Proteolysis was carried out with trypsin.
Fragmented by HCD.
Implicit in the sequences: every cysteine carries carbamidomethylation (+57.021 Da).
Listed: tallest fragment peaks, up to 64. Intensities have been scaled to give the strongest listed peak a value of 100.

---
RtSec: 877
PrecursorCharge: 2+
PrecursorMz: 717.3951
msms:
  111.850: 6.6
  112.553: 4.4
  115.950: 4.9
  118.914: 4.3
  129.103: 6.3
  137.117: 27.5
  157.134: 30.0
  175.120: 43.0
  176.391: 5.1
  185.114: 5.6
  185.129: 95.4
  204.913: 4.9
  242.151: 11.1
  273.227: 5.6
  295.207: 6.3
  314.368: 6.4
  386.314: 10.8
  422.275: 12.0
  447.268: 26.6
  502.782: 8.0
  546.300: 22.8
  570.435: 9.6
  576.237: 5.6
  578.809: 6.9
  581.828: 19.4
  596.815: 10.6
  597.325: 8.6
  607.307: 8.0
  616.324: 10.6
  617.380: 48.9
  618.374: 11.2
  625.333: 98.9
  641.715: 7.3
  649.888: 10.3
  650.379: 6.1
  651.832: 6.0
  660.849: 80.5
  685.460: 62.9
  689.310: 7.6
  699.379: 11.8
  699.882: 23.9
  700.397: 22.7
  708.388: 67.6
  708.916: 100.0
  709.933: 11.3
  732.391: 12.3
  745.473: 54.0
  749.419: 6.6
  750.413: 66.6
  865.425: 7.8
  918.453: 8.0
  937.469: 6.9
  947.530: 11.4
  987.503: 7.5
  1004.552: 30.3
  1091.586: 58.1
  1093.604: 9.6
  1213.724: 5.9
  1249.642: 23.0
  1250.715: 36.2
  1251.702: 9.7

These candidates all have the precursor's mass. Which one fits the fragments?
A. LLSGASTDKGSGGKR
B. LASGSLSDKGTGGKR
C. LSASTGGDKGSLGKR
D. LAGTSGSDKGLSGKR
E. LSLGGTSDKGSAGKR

The answer is LAGTSGSDKGLSGKR, option D. The counts of b and y ions that match are 2 for A, 6 for B, 5 for C, 17 for D and 3 for E.

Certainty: 99%
Fragment ions:
- 157.134: a2+
- 175.120: y1+
- 185.129: b2+
- 242.151: b3+
- 447.268: y4+
- 502.782: y10++
- 546.300: y11++
- 596.815: y12++
- 616.324: y13-H2O++
- 617.380: y6+
- 625.333: y13++
- 660.849: y14++
- 689.310: b8+
- 708.388: precursor-H2O++
- 745.473: y7+
- 947.530: y9+
- 987.503: b11+
- 1004.552: y10+
- 1091.586: y11+
- 1249.642: y13+